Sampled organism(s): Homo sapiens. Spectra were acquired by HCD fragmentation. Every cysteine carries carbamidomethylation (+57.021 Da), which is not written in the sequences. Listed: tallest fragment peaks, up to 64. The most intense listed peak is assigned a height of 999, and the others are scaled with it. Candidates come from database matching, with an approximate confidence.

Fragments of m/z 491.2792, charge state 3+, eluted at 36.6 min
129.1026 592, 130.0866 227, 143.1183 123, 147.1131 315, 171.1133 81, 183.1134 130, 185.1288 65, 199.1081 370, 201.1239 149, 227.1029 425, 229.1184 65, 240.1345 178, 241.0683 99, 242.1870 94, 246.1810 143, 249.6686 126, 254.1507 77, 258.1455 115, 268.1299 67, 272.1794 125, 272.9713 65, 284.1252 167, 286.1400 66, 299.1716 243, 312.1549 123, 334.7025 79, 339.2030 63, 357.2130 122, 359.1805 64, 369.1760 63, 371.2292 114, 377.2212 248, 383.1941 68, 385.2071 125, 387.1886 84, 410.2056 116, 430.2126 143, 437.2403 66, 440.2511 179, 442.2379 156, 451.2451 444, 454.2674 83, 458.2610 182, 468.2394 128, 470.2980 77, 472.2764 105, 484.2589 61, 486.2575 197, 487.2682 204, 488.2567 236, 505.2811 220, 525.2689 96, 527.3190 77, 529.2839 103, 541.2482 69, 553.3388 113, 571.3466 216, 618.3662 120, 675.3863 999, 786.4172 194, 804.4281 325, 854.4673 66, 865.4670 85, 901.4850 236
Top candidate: LKEVTPEGLQMVK
Match confidence: 99%
Modified residues: none
Explained intensity: 76%
From protein: Bifunctional phosphoribosylaminoimidazole carboxylase/phosphoribosylaminoimidazole succinocarboxamide synthetase (PAICS, P22234)
Species: Homo sapiens
Observed mass: 1470.816 Da
Assigned peaks:
- y1, 147.1131
- y2, 246.1810
- y3, 377.2212
- y4, 505.2811
- y5, 618.3662
- y6, 675.3863
- y7, 804.4281
- y8, 901.4850
- y8(2+), 451.2451
- b2, 242.1870
- b3, 371.2292
- b4, 470.2980
- b5, 571.3466
- b6(2+), 334.7025
- b8, 854.4673
- y1-18, 129.1026
- y1-17, 130.0866
- y4-18, 487.2682
- y4-17, 488.2567
- y7-18, 786.4172
- y8-18(2+), 442.2379
- b5-18, 553.3388
- int. GL-28, 143.1183
- int. GL, 171.1133
- int. VT-18, 183.1134
- int. TP, 199.1081
- int. VT, 201.1239
- int. PE, 227.1029
- int. EV, 229.1184
- int. KE-18, 240.1345
- int. KE, 258.1455
- int. PEG, 284.1252
- int. GLQ, 299.1716
- int. KEV-18, 339.2030
- int. KEV, 357.2130
- int. GLQM, 430.2126
- int. KEVT, 458.2610
- int. PEGLQ, 525.2689